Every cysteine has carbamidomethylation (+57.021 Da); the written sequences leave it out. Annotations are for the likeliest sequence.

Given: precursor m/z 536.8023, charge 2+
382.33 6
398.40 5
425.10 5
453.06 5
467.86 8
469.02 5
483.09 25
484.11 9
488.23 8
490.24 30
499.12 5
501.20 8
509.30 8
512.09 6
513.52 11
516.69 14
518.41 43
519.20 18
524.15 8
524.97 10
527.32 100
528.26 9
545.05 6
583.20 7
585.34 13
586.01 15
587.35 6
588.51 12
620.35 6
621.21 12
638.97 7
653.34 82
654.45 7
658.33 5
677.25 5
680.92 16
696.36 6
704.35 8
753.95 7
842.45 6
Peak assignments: 488.23 y4, 587.35 y5 +V, 658.33 y6 +A, 842.45 y8 +AL, 585.34 b6, 527.32 prec-H2O(2+)
Likeliest peptide: TEALAVLEAR (confidence 0.90)
Elemental formula: C46H81N13O16
Explained intensity: 24%
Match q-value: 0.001

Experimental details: The sample derives from Chlamydomonas reinhardtii. Recorded for this sample: run type: fraction series; strain: UTEX 2337 (cell wall-less); material: whole cells; extract: nuclear extract (CelLytic PN kit); method: size exclusion fractionation (BioSep-SEC-s4000), Orbitrap Fusion; fraction: 14. The protease here was trypsin. Fragment tolerance: 0.5 m/z.